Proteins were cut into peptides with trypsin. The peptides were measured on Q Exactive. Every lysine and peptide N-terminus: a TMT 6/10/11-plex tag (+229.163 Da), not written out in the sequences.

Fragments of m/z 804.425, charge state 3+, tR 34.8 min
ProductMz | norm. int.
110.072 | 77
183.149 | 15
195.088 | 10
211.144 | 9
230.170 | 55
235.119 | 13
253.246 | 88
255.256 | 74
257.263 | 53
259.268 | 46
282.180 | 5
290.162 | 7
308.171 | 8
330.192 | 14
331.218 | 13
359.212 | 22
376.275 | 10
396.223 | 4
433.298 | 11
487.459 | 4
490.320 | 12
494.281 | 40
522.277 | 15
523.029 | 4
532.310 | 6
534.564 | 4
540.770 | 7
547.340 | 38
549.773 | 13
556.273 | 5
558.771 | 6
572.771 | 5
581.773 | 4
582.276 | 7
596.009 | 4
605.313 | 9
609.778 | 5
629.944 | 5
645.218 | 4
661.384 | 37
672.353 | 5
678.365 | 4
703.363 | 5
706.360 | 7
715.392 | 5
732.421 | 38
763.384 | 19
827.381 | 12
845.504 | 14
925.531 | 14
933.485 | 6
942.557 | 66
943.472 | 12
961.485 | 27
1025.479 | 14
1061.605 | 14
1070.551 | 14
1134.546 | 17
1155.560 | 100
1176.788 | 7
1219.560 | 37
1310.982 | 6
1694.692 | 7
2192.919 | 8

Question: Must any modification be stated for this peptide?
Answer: Modified: yes (oxidation on M3).

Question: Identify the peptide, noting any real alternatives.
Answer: EYM(ox)TGPTHGIHPLANGGGK
Reliability: 99%

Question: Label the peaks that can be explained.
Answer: 1155.560: b9-64 | 110.072: H immonium | 942.557: y8 | 230.170: intact tag | 494.281: a2 | 547.340: y4 | 732.421: y6 | 1219.560: b9 | 661.384: y5 | 961.485: b7-64 | 359.212: b1 | 763.384: b5-64 | 183.149: internal PL-28 | 522.277: b2 | 845.504: y7 | 1025.479: b7 | 925.531: y8-17 | 331.218: a1 | 235.119: internal HP | 827.381: b5 | 490.320: y3 | 433.298: y2 | 376.275: y1 | 195.088: internal HG | 605.313: b3-64 | 211.144: internal PL | 308.171: internal HGI | 706.360: b4-64 | 715.392: y6-17 | 282.180: internal PLA | 572.771: b8-18^2 | 581.773: b8^2 | 396.223: internal PLAN